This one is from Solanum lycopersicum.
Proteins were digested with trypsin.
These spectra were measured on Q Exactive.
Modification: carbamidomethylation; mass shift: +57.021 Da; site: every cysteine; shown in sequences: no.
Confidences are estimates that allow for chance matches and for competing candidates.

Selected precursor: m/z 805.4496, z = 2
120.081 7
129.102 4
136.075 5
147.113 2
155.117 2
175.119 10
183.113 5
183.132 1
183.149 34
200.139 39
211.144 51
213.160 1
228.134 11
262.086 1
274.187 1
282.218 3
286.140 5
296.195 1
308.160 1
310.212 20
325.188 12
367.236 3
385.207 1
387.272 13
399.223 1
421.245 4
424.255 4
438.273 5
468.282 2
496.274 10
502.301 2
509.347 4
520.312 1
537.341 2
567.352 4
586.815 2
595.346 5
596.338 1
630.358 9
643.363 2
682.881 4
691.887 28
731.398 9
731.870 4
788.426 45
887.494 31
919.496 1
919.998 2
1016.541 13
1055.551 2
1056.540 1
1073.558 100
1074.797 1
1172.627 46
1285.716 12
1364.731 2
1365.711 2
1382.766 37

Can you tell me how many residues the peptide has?
Its length is 16 residues.

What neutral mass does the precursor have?
1608.885 Da, obtained as 2 × (m/z − 1.00728).

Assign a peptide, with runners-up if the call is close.
1. NLPLVGEVGTGADLVR | 0.99

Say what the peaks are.
175.12 (y1), 183.15 (int LP-CO), 200.14 (a2), 211.14 (int LP), 213.16 (int LV), 228.13 (b2), 274.19 (y2), 286.14 (int VGE), 308.16 (b3-NH3), 310.21 (int PLV), 325.19 (b3), 367.24 (int PLVG), 385.21 (int VGEV), 387.27 (y3), 399.22 (int LVGE), 421.25 (b4-NH3), 438.27 (b4), 496.27 (int PLVGE), 502.30 (y4), 509.35 (a5), 520.31 (b5-NH3), 537.34 (b5), 586.82 (y12++), 595.35 (int PLVGEV), 630.36 (y6), 643.36 (y13++), 682.88 (y14-H2O++), 691.89 (y14++), 731.40 (y7), 788.43 (y8), 887.49 (y9), 1016.54 (y10), 1055.55 (y11-H2O), 1056.54 (y11-NH3), 1073.56 (y11), 1172.63 (y12), 1285.72 (y13), 1382.77 (y14)

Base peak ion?
For m/z 1073.558, the assignment is y11: the last 11 residues (GEVGTGADLVR), charge 1+.

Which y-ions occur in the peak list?
y1, y2, y3, y4, y6, y7, y8, y9, y10, y11, y12, y13 and y14.

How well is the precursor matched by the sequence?
The calculated value is m/z 805.4490, and the resulting error is +0.7 ppm.